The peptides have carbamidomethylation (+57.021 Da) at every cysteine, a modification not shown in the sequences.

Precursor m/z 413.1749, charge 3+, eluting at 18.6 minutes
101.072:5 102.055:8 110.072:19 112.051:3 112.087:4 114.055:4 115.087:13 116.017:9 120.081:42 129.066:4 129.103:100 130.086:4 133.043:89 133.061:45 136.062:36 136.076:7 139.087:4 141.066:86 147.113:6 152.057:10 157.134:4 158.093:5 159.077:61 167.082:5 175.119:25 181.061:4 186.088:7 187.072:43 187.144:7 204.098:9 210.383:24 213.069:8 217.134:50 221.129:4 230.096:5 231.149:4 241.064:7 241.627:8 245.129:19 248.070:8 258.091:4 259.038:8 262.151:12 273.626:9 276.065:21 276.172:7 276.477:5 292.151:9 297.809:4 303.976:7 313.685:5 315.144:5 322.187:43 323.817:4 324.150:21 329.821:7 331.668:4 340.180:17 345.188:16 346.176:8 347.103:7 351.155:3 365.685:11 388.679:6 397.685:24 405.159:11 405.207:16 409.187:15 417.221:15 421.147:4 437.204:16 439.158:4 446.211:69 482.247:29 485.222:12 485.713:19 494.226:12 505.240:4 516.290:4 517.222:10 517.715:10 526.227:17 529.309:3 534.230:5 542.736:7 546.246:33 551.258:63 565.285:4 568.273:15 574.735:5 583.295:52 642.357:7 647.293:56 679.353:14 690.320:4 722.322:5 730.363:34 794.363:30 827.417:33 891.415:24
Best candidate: ADCPFTHM(ox)SR
Confidence in the match: 0.99
Modified residues: oxidation on M8; Calculated mass: 1236.5016 Da; Bonds covered: 8 of 9; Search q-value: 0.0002; Protein: Zinc finger CCCH domain-containing protein 14 (Zc3h14, Q8BJ05); Position in protein: 650-659; Species: Mus musculus; Order not shown by the fragments: A1-D2
Matched peaks:
m/z 110.07: imm H
m/z 112.09: imm R-NH3
m/z 120.08: imm F
m/z 133.04: imm C(cam)
m/z 158.09: y1-NH3
m/z 159.08: a2
m/z 175.12: y1
m/z 187.07: b2
m/z 241.63: y4-CH4SO 2+
m/z 262.15: y2
m/z 273.63: y4 2+
m/z 292.15: y5-CH4SO 2+
m/z 297.81: y7 3+
m/z 315.14: y5-H2O 2+
m/z 324.15: y5 2+
m/z 345.19: y3-CH4SO
m/z 346.18: int. PFT
m/z 347.10: b3
m/z 351.16: y8 3+
m/z 365.69: y6-CH4SO 2+
m/z 388.68: y6-H2O 2+
m/z 397.69: y6 2+
m/z 405.16: int. CPF
m/z 409.19: y3
m/z 437.20: y7-H2O 2+
m/z 446.21: y7 2+
m/z 482.25: y4-CH4SO
m/z 494.23: y8-CH4SO 2+
m/z 517.22: y8-H2O 2+
m/z 517.72: y8-NH3 2+
m/z 526.23: y8 2+
m/z 546.25: y4
m/z 574.74: y9-H2O 2+
m/z 583.30: y5-CH4SO
m/z 647.29: y5
m/z 730.36: y6-CH4SO
m/z 794.36: y6
m/z 827.42: y7-CH4SO
m/z 891.42: y7

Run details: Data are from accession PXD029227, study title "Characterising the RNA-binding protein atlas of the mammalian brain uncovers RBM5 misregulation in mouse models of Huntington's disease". Species: Mus musculus. The study develops brain-pCLAP, a UV cross-linking and oligo(dT) pull-down workflow that identifies RNA-binding proteins and their RNA-binding regions in mouse brain. In these runs, one hemisphere of each wild-type mouse brain was UV cross-linked and the other was left un-cross-linked as background control. Four mice were used. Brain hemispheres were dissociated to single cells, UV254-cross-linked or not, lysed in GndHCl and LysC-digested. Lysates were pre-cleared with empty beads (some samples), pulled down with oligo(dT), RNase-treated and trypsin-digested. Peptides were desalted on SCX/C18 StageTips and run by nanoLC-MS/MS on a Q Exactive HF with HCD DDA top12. Experimental condition: material: brain hemisphere dissociated cells; genotype: wild type (R6/2 littermate); treatment: UV cross-linked (254 nm); extract: oligo(dT) pull-down of RNA-bound peptides; method: Q Exactive HF, C18 nanoLC, DDA. Protease for the digest: trypsin. The fragmentation method was HCD.